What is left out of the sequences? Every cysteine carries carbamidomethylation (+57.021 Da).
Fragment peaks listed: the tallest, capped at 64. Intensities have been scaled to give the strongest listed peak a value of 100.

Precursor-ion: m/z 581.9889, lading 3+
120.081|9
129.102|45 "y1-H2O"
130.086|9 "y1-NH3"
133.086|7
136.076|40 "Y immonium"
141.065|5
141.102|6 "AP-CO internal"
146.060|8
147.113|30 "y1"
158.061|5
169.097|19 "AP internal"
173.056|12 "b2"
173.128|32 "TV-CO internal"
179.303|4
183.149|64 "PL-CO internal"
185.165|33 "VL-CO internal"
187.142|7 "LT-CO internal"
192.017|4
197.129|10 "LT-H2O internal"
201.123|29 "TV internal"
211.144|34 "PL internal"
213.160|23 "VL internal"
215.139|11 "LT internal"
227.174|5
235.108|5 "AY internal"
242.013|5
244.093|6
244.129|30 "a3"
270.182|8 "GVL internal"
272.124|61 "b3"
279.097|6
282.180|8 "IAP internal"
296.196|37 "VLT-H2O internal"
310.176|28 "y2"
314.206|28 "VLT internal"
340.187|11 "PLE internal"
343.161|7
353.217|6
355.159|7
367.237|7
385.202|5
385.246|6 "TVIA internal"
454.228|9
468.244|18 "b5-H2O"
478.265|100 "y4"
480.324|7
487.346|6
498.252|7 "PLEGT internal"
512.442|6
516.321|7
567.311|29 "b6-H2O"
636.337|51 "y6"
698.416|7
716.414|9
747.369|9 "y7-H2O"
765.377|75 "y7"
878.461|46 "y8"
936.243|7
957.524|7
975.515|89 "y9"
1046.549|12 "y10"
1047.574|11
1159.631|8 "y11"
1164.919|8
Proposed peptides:
#1 DGVLTVIAPLEGTPAYK (confidence 0.99)
Elemental formula: C80H130N18O25
Theoretical neutral mass: 1742.9455 Da
Precursor error: -0.3 ppm
Share of listed intensity explained: 86%
Backbone bonds with an ion: 11 of 16
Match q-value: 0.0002
Stretches of unproven order: D1-G2, L4-V6, G12-T13, P14-A15

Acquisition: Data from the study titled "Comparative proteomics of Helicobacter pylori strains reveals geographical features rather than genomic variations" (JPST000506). Sample details: organism: Helicobacter pylori. Protein digestion was performed with trypsin.